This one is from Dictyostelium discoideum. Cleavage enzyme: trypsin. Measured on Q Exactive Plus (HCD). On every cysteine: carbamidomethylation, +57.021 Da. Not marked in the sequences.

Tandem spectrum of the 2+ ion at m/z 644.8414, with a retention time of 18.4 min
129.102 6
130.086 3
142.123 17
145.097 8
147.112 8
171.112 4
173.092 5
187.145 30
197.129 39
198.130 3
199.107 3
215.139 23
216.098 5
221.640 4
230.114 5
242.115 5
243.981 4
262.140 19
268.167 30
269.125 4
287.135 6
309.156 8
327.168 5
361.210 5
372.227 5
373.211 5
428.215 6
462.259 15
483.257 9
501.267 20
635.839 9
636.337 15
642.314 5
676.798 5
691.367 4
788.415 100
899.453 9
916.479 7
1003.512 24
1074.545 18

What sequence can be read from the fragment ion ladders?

The precursor ion (m/z 644.8414, charge 2+) has a neutral mass of 1287.668 Da.

y series (read from the C-terminus; start 19.018, water plus a proton):
y1 147.112: +128.094 = K
y2 262.140: +115.028 = D
y3 361.210: +99.070 = V
y4 462.259: +101.049 = T
y6 691.367: +229.108 = a gap (could be Q + T, in either order)
y7 788.415: +97.048 = P
y8 916.479: +128.064 = Q
y9 1003.512: +87.033 = S
y10 1074.545: +71.033 = A
Subtract the last y ion from the whole peptide (MH+): 214.13 = a gap (could be L/I + T, in either order)

The b series is read from the N-terminus and starts from a proton (1.007):
b2 215.139: +214.132 = a gap (could be L/I + T, in either order)
b4 373.211: +158.072 = a gap (could be A + S, or G + T, in either order)
b5 501.267: +128.056 = Q

What the steps support is <214.132>ASQP<229.108>TVDK; they leave the rest open.

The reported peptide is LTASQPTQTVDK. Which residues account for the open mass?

214.132: LT, 214.132 by calculation
229.108: TQ, 229.106 by calculation
Total: 1287.667 Da calculated, 1287.668 Da from the precursor.

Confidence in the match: 0.99
Annotated peaks:
y7: 788.415
b2-H2O: 197.129
b3-H2O: 268.167
a2: 187.145
y9: 1003.512
b2: 215.139
b5: 501.267
y2: 262.140
y10: 1074.545
p-NH3(2+): 636.337
y4: 462.259
p-H2O(2+): 635.839
y8-NH3: 899.453
b5-H2O: 483.257
y1: 147.112
internal QPT-H2O: 309.156
internal TA-CO: 145.097
y8: 916.479
y1-H2O: 129.102
internal PTQT: 428.215
internal ASQ: 287.135
internal TA: 173.092
b4: 373.211
internal PTQTVD: 642.314
internal SQ: 216.098
internal QPT: 327.168
internal TQ: 230.114
y3: 361.210
internal PT-CO: 171.112
y6: 691.367
internal ASQ-H2O: 269.125
y1-NH3: 130.086
internal PT: 199.107
b2-H2O 13C: 198.130